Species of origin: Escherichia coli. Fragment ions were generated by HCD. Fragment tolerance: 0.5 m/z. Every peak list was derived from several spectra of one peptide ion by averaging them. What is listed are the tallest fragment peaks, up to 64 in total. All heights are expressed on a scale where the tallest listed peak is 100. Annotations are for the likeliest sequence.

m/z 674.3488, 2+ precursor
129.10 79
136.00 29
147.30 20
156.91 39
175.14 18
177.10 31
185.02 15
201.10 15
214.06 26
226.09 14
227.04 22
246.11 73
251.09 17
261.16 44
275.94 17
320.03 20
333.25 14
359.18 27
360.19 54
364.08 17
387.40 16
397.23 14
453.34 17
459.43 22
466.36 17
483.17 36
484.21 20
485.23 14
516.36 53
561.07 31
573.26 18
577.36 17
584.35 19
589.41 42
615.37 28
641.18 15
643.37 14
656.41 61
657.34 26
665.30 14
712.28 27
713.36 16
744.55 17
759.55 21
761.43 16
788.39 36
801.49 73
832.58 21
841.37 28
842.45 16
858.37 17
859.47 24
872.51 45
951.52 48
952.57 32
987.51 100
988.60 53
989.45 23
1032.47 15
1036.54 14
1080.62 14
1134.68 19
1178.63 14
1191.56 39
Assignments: y2 (261.16); y3 (360.19); y4 (459.43); y5 (516.36); y6 (615.37); y7 (744.55); y8 (801.49); y9 (872.51); y10 (987.51); y11 (1134.68); y12 (1191.56); b3 (214.06); a2 (129.10); a4 (333.25); precursor-H2O²⁺ (665.30); y10 isotope (988.60)
Match: GVGFDAGEVGVVNK
Probability correct: 99%
Calculated monoisotopic mass: 1346.6830 Da | Source protein: Anhydromuropeptide permease (ampG, P0AE16) | Position in protein: 252-265 | Protein's organism: Escherichia coli | Residues whose order the peaks leave open: G1-V2, N13-K14